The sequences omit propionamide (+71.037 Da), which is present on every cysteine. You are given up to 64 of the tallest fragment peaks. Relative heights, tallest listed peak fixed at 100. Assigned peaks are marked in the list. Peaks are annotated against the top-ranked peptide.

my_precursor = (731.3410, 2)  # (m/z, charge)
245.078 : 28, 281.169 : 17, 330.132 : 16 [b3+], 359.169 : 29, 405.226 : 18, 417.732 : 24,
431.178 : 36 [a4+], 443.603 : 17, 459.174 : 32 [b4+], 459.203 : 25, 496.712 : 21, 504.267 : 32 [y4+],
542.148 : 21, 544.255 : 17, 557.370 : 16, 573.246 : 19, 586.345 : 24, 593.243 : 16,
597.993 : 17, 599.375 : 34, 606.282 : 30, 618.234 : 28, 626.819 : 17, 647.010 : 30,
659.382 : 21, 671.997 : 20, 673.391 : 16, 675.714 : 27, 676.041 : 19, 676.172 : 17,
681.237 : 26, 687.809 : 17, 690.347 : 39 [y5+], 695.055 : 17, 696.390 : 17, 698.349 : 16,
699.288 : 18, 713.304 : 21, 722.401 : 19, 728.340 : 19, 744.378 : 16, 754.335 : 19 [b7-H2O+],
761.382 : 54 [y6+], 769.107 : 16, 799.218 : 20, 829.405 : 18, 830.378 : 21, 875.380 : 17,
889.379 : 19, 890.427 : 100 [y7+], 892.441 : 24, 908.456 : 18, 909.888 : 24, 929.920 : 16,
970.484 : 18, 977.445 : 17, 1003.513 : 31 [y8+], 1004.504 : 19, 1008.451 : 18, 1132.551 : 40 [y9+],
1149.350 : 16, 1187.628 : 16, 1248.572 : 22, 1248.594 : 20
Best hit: DVDEIEAWIS[Formyl]EK, very likely
Modifications: formylation on S10 | Calculated monoisotopic mass: 1460.6671 Da | Mass error: +0.2 ppm | Explained intensity: 27% | Bonds covered: 6 of 11 | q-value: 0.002 | Protein match: Spectrin alpha chain, non-erythrocytic 1 (SPTAN1, Q13813) | Protein positions: 1559-1570 | Taxon: Homo sapiens | Observed mass: 1460.667 Da | Residues the ladder does not order: D1-D3, I9-K12

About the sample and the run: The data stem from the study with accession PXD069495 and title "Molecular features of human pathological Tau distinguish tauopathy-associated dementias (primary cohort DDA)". Organism of origin: Homo sapiens. Conditions of this sample: material: cerebral cortex; clinical group: Alzheimer disease; extract: sarkosyl-insoluble fraction. Digestion enzyme: trypsin. Instrument of acquisition: timsTOF Pro.